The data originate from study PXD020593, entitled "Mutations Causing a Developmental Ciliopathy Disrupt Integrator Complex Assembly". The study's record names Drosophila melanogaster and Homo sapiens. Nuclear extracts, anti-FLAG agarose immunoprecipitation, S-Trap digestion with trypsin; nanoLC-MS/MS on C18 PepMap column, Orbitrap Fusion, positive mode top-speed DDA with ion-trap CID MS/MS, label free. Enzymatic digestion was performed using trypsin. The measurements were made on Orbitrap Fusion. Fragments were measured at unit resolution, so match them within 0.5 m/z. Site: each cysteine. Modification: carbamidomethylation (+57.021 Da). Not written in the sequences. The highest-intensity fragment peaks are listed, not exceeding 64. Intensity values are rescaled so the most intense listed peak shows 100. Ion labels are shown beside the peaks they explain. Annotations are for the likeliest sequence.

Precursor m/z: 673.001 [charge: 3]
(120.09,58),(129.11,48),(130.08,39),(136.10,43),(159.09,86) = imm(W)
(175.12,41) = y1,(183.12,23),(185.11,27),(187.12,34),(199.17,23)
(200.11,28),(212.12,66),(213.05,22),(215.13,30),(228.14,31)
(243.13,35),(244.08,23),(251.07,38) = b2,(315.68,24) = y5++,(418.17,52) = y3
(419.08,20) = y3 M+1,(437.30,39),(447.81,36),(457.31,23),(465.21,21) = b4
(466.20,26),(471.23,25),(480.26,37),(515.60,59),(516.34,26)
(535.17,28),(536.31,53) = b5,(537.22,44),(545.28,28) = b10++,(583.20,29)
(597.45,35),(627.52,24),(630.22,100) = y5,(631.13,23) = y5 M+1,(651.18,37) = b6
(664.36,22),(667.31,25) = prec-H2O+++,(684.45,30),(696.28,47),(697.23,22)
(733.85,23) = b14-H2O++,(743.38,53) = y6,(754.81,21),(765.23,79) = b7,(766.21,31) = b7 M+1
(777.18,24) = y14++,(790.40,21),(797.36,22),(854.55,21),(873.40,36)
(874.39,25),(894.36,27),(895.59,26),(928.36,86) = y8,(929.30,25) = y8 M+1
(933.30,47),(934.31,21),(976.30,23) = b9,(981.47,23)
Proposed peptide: HLDVADNPNLGQLPDGWR
Chance of being right: 0.99
Mods: none
Formula: C88H133N27O28
Monoisotopic mass: 2015.9813 Da
Intensity explained: 39%
Backbone bonds with an ion: 11 of 17
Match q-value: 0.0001